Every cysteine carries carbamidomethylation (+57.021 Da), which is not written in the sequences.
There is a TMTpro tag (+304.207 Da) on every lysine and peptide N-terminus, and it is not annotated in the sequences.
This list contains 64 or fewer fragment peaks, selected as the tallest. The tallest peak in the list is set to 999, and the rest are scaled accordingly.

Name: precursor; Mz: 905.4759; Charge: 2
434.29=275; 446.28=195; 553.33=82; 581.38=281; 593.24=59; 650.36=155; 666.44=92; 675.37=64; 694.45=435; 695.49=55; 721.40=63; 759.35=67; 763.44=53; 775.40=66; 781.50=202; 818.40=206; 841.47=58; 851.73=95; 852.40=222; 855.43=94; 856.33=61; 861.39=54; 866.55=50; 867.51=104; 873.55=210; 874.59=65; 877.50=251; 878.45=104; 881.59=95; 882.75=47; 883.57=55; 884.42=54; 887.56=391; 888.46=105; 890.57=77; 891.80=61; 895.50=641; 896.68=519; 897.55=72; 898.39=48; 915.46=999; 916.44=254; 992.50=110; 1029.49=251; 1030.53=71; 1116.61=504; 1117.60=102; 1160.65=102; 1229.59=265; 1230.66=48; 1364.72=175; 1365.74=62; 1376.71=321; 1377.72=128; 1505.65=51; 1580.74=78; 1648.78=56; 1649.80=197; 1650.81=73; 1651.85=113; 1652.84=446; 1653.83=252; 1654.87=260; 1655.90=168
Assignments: 434.29 b(1); 446.28 y(4); 553.33 a(2); 581.38 b(2); 593.24 y(5); 650.36 y(6); 666.44 a(3); 694.45 b(3); 695.49 b(3) M+1; 721.40 y(7); 763.44 b(4)-H2O; 781.50 b(4); 818.40 y(8); 867.51 a(5); 877.50 b(5)-H2O; 895.50 b(5); 915.46 y(9); 916.44 y(9) M+1; 992.50 b(6); 1029.49 y(10); 1030.53 y(10) M+1; 1116.61 y(11); 1117.60 y(11) M+1; 1160.65 b(8); 1229.59 y(12); 1230.66 y(12) M+1; 1364.72 b(10); 1365.74 b(10) M+1; 1376.71 y(13); 1377.72 y(13) M+1
Possible sequences: {"EFLSNPPAGFPSSR": "almost certain, 99%"}
Precursor mass error: -0.5 ppm
Explained intensity: 60%
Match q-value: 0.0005
From protein: Separin (ESPL1, Q14674)
Taxon: Homo sapiens
Measured neutral mass: 1808.937 Da

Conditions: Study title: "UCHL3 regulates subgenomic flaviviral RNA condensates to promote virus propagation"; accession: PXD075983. Derived from Homo sapiens. The study asks which host proteins associate with Zika virus subgenomic flaviviral RNA (sfRNA) during infection. HEK293 cells expressing a BoxB-tagged sfRNA or a control RNA motif together with the BASU biotin ligase were infected with Zika virus or mock-infected, and biotinylated proteins were captured on streptavidin and quantified by isobaric-labelled LC-MS/MS. The sample: strain: HEK293; material: streptavidin pulldown of cell lysate; extract: biotinylated proteins (BASU proximity labelling, streptavidin enrichment); mixed conditions: ZIKV sfRNA-BoxB or control RNA motif, Zika virus or mock infection. For digestion, trypsin was used. Fragmentation was carried out by CID, with Q Exactive HF as the instrument. The fragment scans are low resolution (about ±0.5 m/z).